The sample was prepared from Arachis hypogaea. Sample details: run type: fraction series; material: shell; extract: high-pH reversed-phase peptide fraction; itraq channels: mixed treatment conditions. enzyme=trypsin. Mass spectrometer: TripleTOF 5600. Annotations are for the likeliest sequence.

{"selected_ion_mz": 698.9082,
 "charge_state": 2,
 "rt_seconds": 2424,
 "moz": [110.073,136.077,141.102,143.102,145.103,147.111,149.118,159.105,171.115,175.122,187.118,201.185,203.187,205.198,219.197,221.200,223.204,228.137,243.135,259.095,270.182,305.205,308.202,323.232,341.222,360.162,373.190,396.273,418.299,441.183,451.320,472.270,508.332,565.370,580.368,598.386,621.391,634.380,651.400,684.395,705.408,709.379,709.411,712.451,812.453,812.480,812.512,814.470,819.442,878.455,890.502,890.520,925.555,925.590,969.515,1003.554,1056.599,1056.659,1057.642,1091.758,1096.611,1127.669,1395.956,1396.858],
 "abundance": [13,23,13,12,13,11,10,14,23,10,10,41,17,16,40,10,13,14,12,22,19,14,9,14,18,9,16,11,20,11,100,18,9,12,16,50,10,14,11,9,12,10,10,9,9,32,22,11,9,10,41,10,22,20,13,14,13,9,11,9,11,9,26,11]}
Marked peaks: {"451.320": "y1", "598.386": "y2", "812.480": "y4", "925.555": "y5", "1056.599": "y6", "171.115": "b2", "270.182": "b3", "341.222": "b4", "360.162": "internal MLD"}
Hits: {"IGVAMLDVFK(itraq8)": "99%"}
PTMs: an iTRAQ 8-plex tag on K10; Elemental formula: C58[13C]7H109N14[15N]O16S; Calculated mass: 1395.8103 Da; Error: -6.0 ppm; Explained intensity: 26%; Cleavages seen: 7 of 9; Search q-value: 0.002; Residues the ladder does not order: I1-G2, D7-V8